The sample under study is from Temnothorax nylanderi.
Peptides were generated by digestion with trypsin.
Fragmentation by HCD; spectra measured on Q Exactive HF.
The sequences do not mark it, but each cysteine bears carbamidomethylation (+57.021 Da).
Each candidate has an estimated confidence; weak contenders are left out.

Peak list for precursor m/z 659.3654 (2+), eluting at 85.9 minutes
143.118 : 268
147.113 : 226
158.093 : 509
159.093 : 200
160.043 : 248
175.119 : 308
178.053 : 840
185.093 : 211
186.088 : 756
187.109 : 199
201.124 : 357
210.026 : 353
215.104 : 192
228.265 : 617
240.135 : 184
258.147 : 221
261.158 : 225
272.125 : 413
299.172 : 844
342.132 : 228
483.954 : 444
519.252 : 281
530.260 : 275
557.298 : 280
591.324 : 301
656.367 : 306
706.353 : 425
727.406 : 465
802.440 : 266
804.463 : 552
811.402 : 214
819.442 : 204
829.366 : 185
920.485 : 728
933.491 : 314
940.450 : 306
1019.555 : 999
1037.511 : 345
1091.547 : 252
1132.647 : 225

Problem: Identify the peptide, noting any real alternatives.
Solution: NAIVTIDATPFR (0.99)

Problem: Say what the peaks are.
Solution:
m/z 158.093: a(2)
m/z 175.119: y(1)
m/z 186.088: b(2)
m/z 299.172: b(3)
m/z 591.324: y(5)
m/z 706.353: y(6)
m/z 727.406: b(7)
m/z 819.442: y(7)
m/z 920.485: y(8)
m/z 1019.555: y(9)
m/z 1132.647: y(10)

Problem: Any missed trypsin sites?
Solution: No missed sites.

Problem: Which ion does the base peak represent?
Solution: For m/z 1019.555, the assignment is y(9): the last 9 residues (VTIDATPFR), charge 1+.

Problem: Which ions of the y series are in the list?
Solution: y1, y5, y6, y7, y8, y9 and y10.